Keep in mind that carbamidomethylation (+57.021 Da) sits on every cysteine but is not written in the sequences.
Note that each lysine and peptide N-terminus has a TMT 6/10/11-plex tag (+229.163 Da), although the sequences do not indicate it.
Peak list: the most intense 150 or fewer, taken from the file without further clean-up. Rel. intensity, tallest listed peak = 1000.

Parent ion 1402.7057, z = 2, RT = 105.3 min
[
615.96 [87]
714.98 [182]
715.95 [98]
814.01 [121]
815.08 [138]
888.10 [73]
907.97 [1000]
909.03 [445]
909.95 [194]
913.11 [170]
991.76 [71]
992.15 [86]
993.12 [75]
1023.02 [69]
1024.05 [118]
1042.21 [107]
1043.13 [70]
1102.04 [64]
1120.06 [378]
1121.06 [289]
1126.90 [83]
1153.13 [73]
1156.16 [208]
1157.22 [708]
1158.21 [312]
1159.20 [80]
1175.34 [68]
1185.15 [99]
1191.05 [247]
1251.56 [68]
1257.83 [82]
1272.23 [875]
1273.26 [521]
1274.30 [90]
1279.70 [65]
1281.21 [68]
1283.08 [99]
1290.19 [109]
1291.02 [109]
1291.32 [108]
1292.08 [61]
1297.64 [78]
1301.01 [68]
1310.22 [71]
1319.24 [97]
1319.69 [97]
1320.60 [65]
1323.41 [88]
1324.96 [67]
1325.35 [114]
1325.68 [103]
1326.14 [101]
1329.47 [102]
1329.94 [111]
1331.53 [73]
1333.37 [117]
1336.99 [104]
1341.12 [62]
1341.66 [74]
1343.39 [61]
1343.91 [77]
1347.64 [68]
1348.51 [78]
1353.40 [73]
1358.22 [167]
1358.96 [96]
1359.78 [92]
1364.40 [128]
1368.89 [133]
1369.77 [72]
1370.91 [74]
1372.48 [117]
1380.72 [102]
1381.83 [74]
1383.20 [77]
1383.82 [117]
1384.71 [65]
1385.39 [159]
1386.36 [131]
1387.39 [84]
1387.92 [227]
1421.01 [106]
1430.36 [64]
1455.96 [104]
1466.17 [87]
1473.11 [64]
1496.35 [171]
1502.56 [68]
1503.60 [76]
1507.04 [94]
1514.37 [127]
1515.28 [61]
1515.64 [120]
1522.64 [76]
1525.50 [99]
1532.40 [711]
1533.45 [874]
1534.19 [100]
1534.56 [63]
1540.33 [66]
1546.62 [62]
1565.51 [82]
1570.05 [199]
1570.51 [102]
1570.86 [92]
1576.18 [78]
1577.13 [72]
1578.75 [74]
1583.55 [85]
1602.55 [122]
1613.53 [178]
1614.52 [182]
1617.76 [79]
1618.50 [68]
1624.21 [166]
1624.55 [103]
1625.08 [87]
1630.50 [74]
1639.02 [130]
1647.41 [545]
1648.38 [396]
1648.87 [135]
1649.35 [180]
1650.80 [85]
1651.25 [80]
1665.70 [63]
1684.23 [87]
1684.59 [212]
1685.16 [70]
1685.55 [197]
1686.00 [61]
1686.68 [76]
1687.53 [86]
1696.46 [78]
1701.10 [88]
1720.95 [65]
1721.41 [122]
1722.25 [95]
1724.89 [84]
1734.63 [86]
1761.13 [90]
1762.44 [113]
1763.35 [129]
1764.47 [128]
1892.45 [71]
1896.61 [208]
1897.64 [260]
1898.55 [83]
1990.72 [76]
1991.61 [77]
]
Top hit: FPAAVVVEDDLEVAPDFFEYFR, almost certain
Modifications: only the fixed ones
Chemical formula: C131[13C]4H191N26[15N]O38
Calculated monoisotopic mass: 2803.3948 Da
Matched intensity: 46%
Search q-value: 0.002
From protein: Alpha-1,3-mannosyl-glycoprotein 2-beta-N-acetylglucosaminyltransferase (MGAT1, P26572)
Position in protein: 202-223
Residues whose order the peaks leave open: F1-A4, F17-R22
Fragment matches:
m/z 615.96: b(4)
m/z 714.98: b(5)
m/z 715.95: b(5) M+1
m/z 814.01: b(6)
m/z 907.97: y(6)
m/z 909.03: y(6) M+1
m/z 913.11: b(7)
m/z 1023.02: y(7)
m/z 1042.21: b(8)
m/z 1043.13: b(8) M+1
m/z 1102.04: y(8)-H2O
m/z 1120.06: y(8)
m/z 1121.06: y(8) M+1
m/z 1157.22: b(9)
m/z 1158.21: b(9) M+1
m/z 1191.05: y(9)
m/z 1272.23: b(10)
m/z 1273.26: b(10) M+1
m/z 1290.19: y(10)
m/z 1291.02: y(10) M+1
m/z 1385.39: b(11)
m/z 1386.36: b(11) M+1
m/z 1496.35: b(12)-H2O
m/z 1514.37: b(12)
m/z 1532.40: y(12)
m/z 1613.53: b(13)
m/z 1614.52: b(13) M+1
m/z 1630.50: y(13)-NH3
m/z 1647.41: y(13)
m/z 1648.38: y(13) M+1
m/z 1684.59: b(14)
m/z 1762.44: y(14)
m/z 1763.35: y(14) M+1
m/z 1896.61: b(16)
m/z 1897.64: b(16) M+1
m/z 1990.72: y(16)
m/z 1991.61: y(16) M+1

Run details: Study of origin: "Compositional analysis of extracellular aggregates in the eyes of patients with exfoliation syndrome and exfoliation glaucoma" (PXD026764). This sample is of Homo sapiens origin. Recorded for this sample: material: lens capsule; fraction: 29% acetonitrile elution step. The protease used was trypsin. Measured on Orbitrap Fusion (CID). Fragment m/z values are accurate only to about 0.5.